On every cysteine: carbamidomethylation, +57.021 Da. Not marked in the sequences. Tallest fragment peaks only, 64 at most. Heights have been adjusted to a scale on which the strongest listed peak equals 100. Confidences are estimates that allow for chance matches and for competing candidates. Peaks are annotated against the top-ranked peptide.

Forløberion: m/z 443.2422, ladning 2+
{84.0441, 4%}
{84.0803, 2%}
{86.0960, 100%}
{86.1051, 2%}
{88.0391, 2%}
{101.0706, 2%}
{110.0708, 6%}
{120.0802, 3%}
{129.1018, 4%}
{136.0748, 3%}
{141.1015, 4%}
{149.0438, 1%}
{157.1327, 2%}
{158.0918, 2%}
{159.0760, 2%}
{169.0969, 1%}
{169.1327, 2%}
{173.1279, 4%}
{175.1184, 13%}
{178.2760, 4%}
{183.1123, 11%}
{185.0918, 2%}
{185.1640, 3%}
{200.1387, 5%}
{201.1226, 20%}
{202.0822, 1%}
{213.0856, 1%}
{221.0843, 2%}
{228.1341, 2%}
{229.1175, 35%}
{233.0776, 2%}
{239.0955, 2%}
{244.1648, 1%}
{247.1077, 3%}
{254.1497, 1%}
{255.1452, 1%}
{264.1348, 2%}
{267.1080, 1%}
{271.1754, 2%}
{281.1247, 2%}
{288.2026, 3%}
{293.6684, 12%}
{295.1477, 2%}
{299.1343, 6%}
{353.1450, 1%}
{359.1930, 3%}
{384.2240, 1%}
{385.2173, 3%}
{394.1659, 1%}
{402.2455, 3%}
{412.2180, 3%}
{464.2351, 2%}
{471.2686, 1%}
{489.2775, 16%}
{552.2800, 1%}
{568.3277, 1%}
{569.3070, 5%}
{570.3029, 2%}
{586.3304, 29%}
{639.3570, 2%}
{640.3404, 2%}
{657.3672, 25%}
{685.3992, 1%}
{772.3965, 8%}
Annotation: y1 +R at 175.12; y2 +L at 288.20; y3 +N at 402.25; y4 +S at 489.28; y5 +P at 586.33; y5^2 at 293.67; y6 +A at 657.37; y7 +D at 772.40; b2 +ID at 229.12; y1-NH3 at 158.09; y2-NH3 at 271.18; y3-NH3 at 385.22; y4-H2O at 471.27; y5-NH3 at 569.31; y6-H2O at 639.36; y6-NH3 at 640.34; a2 at 201.12; internal AP-CO at 141.10; internal AP at 169.10; internal PS at 185.09; internal NL-CO at 200.14; internal SN at 202.08; internal NL at 228.13; internal PSN-H2O at 281.12; internal PSN at 299.13; internal PSNL at 412.22; Imm-L/I at 86.10; Imm-D at 88.04
Putative IDs:
* IDAPSNLR, confident
Formula: C37H64N12O13
Calculated mass: 884.4716 Da
Error: -2.0 ppm
Bond coverage: 7 of 7
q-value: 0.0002
Protein's organism: Homo sapiens
Measured neutral mass: 884.470 Da
Termini: one end was not made by the enzyme
Order not shown by the fragments: none

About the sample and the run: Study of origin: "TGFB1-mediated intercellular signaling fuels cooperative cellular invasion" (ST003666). The biological source of the sample is Homo sapiens. Experimental condition: material: conditioned medium; strain: leader subpopulation. For digestion, trypsin was used. Spectra from Thermo Orbitrap Fusion Lumos Tribrid, fragmentation method HCD.